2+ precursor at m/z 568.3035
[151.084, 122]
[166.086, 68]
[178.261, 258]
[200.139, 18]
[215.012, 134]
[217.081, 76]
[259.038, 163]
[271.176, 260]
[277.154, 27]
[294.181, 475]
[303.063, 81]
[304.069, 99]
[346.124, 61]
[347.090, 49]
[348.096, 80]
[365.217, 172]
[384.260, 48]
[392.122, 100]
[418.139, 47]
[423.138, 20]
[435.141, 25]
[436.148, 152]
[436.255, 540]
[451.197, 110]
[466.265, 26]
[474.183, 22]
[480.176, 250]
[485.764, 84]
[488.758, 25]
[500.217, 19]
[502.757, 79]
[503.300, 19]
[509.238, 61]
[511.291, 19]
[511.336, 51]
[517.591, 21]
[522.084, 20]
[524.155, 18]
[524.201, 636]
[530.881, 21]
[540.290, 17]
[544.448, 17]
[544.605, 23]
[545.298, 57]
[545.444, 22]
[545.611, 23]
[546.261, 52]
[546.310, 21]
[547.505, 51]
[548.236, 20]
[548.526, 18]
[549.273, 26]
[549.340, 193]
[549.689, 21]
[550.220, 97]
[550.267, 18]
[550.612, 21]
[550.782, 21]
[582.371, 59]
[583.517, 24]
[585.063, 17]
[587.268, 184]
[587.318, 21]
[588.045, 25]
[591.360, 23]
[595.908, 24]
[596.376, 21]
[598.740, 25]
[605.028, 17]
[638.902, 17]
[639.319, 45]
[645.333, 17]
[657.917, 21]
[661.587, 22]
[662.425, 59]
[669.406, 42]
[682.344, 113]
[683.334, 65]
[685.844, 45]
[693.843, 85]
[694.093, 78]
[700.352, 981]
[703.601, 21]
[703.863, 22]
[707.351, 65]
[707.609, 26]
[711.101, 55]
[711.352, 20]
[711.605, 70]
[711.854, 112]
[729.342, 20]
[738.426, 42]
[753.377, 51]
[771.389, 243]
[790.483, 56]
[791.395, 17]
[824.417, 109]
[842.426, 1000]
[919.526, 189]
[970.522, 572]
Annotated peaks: 166.086 y1 | 200.139 int. AK | 217.081 b2 | 271.176 int. AAK | 277.154 y2-NH3 | 294.181 y2 | 346.124 b3 | 365.217 y3 | 384.260 int. IAAK | 436.255 y4 | 474.183 b4 | 485.764 b9²⁺ | 549.340 y5 | 587.268 b5 | 662.425 y6 | 682.344 b6-H2O | 700.352 b6 | 753.377 b7-H2O | 771.389 b7 | 790.483 y7 | 824.417 b8-H2O | 842.426 b8 | 919.526 y8 | 970.522 b9
Possible identities:
1) SEEQLIAAKF	99%
Molecular formula: C51H82N12O17 | Bonds covered: 8 of 9 | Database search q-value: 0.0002 | Species: Homo sapiens | Observed mass: 1134.592 Da | Order not fixed by the main ion series: S1-E2

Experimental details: The sample originates from Homo sapiens. Sample details: material: brain tumor tissue; clinical group: medulloblastoma; extract: HLA class I immunoprecipitation (W6/32). The analysis was done without digesting the sample with a protease. The mass spectrometer used was Orbitrap Fusion Lumos, with CID as the fragmentation method.